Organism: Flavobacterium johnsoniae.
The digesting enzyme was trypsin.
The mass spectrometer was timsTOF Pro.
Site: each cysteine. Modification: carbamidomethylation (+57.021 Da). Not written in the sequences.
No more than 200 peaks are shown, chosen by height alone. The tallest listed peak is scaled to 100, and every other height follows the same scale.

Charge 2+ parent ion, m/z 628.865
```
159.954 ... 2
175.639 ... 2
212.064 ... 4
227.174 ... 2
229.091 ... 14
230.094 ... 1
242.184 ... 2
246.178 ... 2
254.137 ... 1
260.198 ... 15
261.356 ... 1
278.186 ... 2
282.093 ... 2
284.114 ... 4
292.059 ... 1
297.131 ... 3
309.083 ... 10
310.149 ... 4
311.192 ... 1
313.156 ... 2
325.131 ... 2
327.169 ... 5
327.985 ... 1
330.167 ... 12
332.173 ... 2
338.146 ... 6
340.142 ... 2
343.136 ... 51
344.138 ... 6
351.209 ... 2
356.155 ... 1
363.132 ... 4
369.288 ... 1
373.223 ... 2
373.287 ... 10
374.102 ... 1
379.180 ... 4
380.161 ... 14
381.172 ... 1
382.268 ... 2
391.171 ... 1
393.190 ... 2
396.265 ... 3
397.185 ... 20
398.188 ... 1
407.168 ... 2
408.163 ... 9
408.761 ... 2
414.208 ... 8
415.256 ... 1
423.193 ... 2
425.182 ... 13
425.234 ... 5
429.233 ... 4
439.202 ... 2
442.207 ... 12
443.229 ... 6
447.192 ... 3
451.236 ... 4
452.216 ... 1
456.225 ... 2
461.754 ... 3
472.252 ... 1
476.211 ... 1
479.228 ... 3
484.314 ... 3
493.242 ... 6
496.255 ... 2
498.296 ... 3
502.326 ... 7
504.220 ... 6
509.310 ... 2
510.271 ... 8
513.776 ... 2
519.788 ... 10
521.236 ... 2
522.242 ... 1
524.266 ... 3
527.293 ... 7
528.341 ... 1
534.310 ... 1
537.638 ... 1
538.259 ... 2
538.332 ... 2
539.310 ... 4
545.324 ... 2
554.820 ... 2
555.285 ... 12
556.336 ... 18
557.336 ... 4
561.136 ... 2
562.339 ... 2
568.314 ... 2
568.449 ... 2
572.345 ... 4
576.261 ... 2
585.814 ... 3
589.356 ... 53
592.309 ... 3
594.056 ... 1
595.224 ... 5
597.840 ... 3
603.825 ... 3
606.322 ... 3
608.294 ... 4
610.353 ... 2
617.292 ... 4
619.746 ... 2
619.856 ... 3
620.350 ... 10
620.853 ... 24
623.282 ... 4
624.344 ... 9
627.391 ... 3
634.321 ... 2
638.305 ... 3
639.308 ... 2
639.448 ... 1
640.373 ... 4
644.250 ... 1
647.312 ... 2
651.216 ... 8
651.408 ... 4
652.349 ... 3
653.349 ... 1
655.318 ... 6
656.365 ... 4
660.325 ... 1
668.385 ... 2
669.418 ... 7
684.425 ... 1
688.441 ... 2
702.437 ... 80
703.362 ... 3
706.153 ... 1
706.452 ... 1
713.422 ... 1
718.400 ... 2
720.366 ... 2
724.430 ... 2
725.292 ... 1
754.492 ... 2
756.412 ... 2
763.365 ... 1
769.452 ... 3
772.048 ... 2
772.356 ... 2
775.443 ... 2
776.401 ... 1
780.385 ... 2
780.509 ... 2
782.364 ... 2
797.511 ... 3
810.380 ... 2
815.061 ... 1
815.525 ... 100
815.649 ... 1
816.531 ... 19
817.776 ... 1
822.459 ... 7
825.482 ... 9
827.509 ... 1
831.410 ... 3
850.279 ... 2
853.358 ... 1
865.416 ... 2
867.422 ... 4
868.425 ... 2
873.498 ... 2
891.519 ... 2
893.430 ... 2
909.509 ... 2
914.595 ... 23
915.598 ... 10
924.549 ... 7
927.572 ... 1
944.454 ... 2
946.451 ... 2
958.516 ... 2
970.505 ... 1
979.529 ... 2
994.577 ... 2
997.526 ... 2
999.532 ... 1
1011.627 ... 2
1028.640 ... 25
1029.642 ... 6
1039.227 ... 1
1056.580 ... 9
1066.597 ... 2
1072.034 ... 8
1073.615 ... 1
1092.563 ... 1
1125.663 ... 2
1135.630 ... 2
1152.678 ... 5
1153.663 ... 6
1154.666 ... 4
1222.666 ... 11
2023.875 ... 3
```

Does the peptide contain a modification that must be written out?
No reportable modification.

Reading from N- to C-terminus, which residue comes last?
Lysine [K].

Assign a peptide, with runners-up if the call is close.
1. NNNVLLSELLK (firm)

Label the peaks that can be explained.
260.198: y(2)
373.287: y(3)
502.326: y(4)
589.356: y(5)
702.437: y(6)
815.525: y(7)
914.595: y(8)
1028.640: y(9)
229.091: b(2)
343.136: b(3)
442.207: b(4)
555.285: b(5)
668.385: b(6)
997.526: b(9)
484.314: y(4)-H2O
684.425: y(6)-H2O
797.511: y(7)-H2O
1011.627: y(9)-NH3
1125.663: y(10)-NH3
212.064: b(2)-NH3
325.131: b(3)-H2O
425.182: b(4)-NH3
538.259: b(5)-NH3
867.422: b(8)-NH3
979.529: b(9)-H2O
414.208: a(4)
527.293: a(5)
619.856: parent-H2O 2+
620.350: parent-NH3 2+
227.174: LL internal
330.167: LSE internal
230.094: b(2) 13C
344.138: b(3) 13C
816.531: y(7) 13C
868.425: b(8)-NH3 13C
915.598: y(8) 13C
1029.642: y(9) 13C

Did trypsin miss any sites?
It has none.

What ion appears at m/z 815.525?
Ion: y(7). m/z: 815.525. Corresponds to the last 7 residues (LLSELLK), charge 1+.

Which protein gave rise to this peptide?
GldB (gldB, Q9WWY2), residues 292 to 302.

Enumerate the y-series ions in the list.
y2, y3, y4, y5, y6, y7, y8 and y9.